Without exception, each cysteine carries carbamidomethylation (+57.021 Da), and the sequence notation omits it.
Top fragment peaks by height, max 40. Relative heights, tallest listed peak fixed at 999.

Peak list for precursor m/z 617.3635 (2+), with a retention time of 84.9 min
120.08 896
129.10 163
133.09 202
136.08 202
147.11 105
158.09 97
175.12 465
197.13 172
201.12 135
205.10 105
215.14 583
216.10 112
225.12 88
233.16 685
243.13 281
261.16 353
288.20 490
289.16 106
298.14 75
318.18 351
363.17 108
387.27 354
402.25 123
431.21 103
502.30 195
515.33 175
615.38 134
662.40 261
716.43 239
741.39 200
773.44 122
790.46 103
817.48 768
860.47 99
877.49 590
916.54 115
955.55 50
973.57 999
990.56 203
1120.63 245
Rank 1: IFGVTTLDIVR - near certain, 99%
Elemental formula: C57H96N14O16
Theoretical neutral mass: 1232.7129 Da
Precursor error: -0.3 ppm
Explained intensity: 65%
Protein: Malate dehydrogenase, mitochondrial (Mdh2, P08249)
Species: Mus musculus
Order not shown by the fragments: I9-V10
Matched peaks:
120.08,Imm-F
158.09,y1-NH3
175.12,y1
197.13,internal TL-H2O
201.12,internal VT
205.10,internal FG
215.14,internal TL
233.16,a2
261.16,b2
318.18,b3
387.27,y3
431.21,internal TTLD
502.30,y4
615.38,y5
716.43,y6
817.48,y7
916.54,y8
955.55,y9-H2O
973.57,y9
1120.63,y10

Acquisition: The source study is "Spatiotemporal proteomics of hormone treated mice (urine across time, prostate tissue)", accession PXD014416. Source species: Mus musculus. Recorded for this sample: material: prostate; treatment: untreated; time: 8 weeks. Proteins were proteolysed with trypsin. Precursors were fragmented using HCD; instrument: Q Exactive.